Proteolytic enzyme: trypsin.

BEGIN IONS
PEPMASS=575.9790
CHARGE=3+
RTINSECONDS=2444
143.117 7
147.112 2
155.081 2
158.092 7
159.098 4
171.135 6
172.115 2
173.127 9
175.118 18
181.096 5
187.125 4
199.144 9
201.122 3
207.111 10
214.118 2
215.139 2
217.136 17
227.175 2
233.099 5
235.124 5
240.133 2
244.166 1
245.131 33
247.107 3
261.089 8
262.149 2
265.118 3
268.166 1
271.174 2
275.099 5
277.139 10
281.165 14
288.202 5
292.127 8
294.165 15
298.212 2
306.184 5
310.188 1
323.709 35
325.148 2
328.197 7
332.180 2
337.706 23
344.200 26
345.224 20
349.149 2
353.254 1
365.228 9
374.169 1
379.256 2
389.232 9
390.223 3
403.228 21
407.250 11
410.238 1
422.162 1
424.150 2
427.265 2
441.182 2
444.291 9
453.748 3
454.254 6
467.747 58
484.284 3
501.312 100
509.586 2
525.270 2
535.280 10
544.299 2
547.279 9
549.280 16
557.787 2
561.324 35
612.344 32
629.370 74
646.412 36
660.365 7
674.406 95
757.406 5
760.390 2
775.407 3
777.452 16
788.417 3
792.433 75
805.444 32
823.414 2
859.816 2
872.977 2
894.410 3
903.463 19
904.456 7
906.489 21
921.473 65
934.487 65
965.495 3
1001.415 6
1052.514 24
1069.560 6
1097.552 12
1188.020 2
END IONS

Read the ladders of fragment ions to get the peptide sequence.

With m/z 575.9790 and charge 3+, the precursor has a neutral mass of 1724.915 Da.

In the y series, reading runs from the C-terminus and begins at water plus a proton (19.018):
y1 175.118: +156.100 = R
y2 288.202: +113.084 = L/I
y3 345.224: +57.022 = G
y4 444.291: +99.067 = V
y5 501.312: +57.021 = G
y6 629.370: +128.058 = Q
y7 792.433: +163.063 = Y
y8 921.473: +129.040 = E
y9 1052.514: +131.041 = M
Taking the last y ion from MH+ leaves 673.41 = a gap that this step does not resolve

b-ion series, N-terminus onward, starting at 1.007 (a proton):
b2 294.165: +293.158 = maybe H + R; order not shown
b3 407.250: +113.085 = L/I
b5 561.324: +154.074 = maybe G + P; order not shown
b6 674.406: +113.082 = L/I
b7 805.444: +131.038 = M
b8 934.487: +129.043 = E
b9 1097.552: +163.065 = Y

What the steps support is [gap 293.158]L[gap 154.074]LMEYQGVGLR; they leave the rest open. Any L could be I.

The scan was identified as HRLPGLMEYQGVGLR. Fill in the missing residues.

Gap 293.158 -> HR (293.160)
Gap 154.074 -> PG (154.074)
Calculated mass 1724.914 Da; observed 1724.915 Da.

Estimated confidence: 99%
Fragment assignments: 155.081 is int. PG, 158.092 is y1-NH3, 175.118 is y1, 214.118 is int. GVG, 217.136 is int. LM-CO, 245.131 is int. LM, 261.089 is int. ME, 268.166 is int. LPG, 271.174 is y2-NH3, 277.139 is b2-NH3, 281.165 is b5++, 288.202 is y2, 292.127 is int. YQ, 294.165 is b2, 328.197 is y3-NH3, 337.706 is b6++, 345.224 is y3, 349.149 is int. YQG, 379.256 is a3, 390.223 is b3-NH3, 403.228 is b7++, 407.250 is b3, 424.150 is int. MEY, 427.265 is y4-NH3, 444.291 is y4, 467.747 is b8++, 484.284 is y5-NH3, 501.312 is y5, 544.299 is b5-NH3, 549.280 is b9++, 561.324 is b5, 612.344 is y6-NH3, 629.370 is y6, 646.412 is a6, 674.406 is b6, 775.407 is y7-NH3, 777.452 is a7, 788.417 is b7-NH3, 792.433 is y7, 805.444 is b7, 903.463 is y8-H2O, 904.456 is y8-NH3, 906.489 is a8, 921.473 is y8, 934.487 is b8, 1052.514 is y9, 1069.560 is a9, 1097.552 is b9